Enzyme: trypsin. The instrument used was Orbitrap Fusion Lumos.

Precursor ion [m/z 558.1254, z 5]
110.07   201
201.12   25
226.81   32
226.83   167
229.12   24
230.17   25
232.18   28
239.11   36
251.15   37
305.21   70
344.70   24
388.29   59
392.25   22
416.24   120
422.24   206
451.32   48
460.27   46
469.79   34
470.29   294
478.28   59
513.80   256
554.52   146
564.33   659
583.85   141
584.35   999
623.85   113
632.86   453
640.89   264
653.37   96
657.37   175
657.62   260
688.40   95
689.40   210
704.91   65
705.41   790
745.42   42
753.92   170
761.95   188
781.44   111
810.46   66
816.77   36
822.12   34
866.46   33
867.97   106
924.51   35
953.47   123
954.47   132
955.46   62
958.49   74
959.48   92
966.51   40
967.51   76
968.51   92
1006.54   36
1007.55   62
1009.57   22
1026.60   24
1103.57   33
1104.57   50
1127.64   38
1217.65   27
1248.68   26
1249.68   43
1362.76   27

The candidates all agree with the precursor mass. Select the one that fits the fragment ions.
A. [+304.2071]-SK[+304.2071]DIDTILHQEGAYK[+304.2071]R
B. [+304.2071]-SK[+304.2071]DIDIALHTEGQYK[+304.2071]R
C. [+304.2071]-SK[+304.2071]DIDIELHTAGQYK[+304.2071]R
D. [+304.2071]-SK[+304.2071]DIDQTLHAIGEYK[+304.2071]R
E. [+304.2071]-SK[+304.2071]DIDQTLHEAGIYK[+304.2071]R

Select C ([+304.2071]-SK[+304.2071]DIDIELHTAGQYK[+304.2071]R).

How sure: 99%
Annotated peaks: 478.28 is y5 2+; 1026.60 is y6; 513.80 is y6 2+; 1127.64 is y7; 564.33 is y7 2+; 632.86 is y8 2+; 422.24 is y8 3+; 689.40 is y9 2+; 753.92 is y10 2+; 810.46 is y11 2+; 867.97 is y12 2+; 392.25 is b1; 470.29 is b3 2+; 584.35 is b5 2+; 640.89 is b6 2+; 705.41 is b7 2+; 761.95 is b8 2+; 1009.57 is y6-NH3; 623.85 is y8-H2O 2+; 554.52 is precursor-H2O 5+; 201.12 is DI-CO internal; 229.12 is DI internal; 239.11 is HT internal; 251.15 is LH internal; 110.07 is imm H; 305.21 is tag ion